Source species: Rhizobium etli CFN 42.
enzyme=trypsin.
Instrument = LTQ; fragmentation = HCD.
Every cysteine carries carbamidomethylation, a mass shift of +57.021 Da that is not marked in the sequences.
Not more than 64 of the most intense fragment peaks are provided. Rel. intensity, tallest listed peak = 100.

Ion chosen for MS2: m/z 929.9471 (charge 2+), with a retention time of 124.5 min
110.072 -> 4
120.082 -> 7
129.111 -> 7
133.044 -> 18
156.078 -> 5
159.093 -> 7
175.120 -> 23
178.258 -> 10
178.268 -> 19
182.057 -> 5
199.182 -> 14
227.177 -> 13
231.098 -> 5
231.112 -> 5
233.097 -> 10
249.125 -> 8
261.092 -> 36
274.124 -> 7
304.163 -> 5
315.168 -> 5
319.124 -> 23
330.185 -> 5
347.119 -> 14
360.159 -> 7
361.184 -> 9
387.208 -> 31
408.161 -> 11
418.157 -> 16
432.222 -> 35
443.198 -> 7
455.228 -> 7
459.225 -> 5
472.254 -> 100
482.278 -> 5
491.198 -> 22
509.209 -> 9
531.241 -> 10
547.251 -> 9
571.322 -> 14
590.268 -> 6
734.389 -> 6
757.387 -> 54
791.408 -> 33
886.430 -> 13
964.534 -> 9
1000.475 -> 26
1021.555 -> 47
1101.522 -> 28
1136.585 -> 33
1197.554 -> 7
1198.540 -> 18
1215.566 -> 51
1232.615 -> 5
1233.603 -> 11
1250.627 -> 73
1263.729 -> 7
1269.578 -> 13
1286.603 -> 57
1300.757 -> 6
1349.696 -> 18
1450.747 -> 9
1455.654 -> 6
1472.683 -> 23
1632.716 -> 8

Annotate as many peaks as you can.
{"175.120": "y1 +R", "304.163": "y2 +E", "361.184": "y3 +G", "432.222": "y4 +A", "547.251": "y5 +D", "757.387": "y7 +PL", "886.430": "y8 +E", "1000.475": "y9 +N", "1101.522": "y10 +T", "1215.566": "y11 +N", "1286.603": "y12 +A", "1472.683": "y13 +W", "1632.716": "y14 +C", "227.177": "b2 +IL", "387.208": "b3 +C", "1197.554": "y11-H2O", "1198.540": "y11-NH3", "1269.578": "y12-NH3", "1455.654": "y13-NH3", "199.182": "a2", "274.124": "internal-LC", "319.124": "internal-CW-CO", "347.119": "internal-CW", "418.157": "internal-CWA", "531.241": "internal-LCWA", "133.044": "imm C(cam)", "159.093": "imm W"}

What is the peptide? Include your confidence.
ILCWANTNEPLDAGER, 99%

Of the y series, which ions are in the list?
y1, y2, y3, y4, y5, y7, y8, y9, y10, y11, y12, y13 and y14.

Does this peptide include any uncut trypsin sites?
No missed sites.

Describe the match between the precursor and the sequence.
From the calculated m/z, 929.9412, an error of +6.3 ppm follows.